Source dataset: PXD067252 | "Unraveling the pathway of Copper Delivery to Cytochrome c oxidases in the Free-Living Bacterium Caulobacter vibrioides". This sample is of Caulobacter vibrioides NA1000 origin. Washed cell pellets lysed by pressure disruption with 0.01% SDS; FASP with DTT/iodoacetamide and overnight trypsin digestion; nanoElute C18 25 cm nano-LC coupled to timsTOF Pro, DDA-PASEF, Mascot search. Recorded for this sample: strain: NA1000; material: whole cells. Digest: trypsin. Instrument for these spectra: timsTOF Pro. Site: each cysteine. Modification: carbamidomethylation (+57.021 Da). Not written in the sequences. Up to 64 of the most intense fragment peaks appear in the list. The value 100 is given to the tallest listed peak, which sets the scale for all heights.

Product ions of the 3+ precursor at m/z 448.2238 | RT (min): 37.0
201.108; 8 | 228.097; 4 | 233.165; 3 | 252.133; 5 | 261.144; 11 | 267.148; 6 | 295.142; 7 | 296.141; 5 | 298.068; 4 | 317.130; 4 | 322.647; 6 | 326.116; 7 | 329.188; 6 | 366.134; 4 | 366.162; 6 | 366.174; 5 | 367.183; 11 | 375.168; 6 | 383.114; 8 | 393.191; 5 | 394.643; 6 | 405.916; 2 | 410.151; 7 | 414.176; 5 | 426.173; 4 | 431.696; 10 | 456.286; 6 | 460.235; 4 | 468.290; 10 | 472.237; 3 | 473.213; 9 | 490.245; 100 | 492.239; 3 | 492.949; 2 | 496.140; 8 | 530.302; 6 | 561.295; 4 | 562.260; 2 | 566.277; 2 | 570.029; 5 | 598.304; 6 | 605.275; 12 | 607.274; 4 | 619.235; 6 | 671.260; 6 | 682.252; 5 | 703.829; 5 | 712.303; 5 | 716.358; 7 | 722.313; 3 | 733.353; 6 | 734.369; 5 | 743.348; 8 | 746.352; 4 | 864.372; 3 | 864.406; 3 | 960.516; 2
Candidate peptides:
#1 FFIAMKDPMSR (good)
Formula: C61H95N15O15S2
Matched intensity: 43%
Bond coverage: 7 of 10
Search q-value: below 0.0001
Species: Caulobacter vibrioides
Measured neutral mass: 1341.650 Da
Peak annotations:
m/z 393.191: y3
m/z 490.245: y4
m/z 605.275: y5
m/z 733.353: y6
m/z 367.183: y6(2+)
m/z 864.406: y7
m/z 598.304: y10(2+)
m/z 295.142: b2
m/z 472.237: y4-H2O
m/z 473.213: y4-NH3
m/z 267.148: a2
m/z 375.168: MKD internal